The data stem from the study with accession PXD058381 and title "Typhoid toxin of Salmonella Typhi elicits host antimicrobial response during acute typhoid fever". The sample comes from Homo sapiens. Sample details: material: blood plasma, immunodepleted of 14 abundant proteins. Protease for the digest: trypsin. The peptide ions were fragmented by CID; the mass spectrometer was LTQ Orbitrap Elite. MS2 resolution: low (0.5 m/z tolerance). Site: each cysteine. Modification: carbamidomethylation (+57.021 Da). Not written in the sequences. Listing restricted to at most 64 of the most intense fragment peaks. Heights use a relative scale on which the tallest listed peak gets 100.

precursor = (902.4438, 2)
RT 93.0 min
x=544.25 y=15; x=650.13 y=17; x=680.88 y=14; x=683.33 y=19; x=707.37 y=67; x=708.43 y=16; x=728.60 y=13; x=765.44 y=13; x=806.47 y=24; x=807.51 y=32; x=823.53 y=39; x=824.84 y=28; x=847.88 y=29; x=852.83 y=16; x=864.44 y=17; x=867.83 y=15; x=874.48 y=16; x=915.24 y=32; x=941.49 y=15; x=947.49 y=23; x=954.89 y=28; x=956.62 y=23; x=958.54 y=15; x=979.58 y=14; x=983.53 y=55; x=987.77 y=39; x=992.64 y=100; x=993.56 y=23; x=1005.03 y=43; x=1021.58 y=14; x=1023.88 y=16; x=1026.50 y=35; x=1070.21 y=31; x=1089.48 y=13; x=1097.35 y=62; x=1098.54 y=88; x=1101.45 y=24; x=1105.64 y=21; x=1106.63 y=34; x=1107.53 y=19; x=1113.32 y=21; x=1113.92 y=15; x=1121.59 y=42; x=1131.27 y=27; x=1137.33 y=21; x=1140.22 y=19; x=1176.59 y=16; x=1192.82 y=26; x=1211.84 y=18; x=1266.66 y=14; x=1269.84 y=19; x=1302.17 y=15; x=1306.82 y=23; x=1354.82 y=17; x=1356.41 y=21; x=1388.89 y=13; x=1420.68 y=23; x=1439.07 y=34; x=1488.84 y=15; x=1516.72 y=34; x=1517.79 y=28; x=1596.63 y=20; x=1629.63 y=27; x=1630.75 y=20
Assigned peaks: 544.25 [y5]; 707.37 [y6 +Y]; 806.47 [y7 +V]; 992.64 [y8 +W]; 1121.59 [y9 +E]; 1192.82 [y10 +A]; 1306.82 [y11 +N]; 1420.68 [y12 +N]; 683.33 [b6]; 1097.35 [b9 +EWV]; 1516.72 [b13]; 1629.63 [b14 +I]; 708.43 [y6 iso1]; 993.56 [y8 iso1]; 1517.79 [b13 iso1]; 1630.75 [b14 iso1]
Peptide candidates: {"(+27.99)-NLQNNAEWVYQGAIR": "85%"}
Elemental formula: C79H118N24O25; Calculated monoisotopic mass: 1802.8700 Da; Intensity explained: 33%; Cleavages seen: 10 of 14; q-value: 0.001; Protein: Apolipoprotein B-100 (APOB, P04114); Precursor neutral mass: 1802.873 Da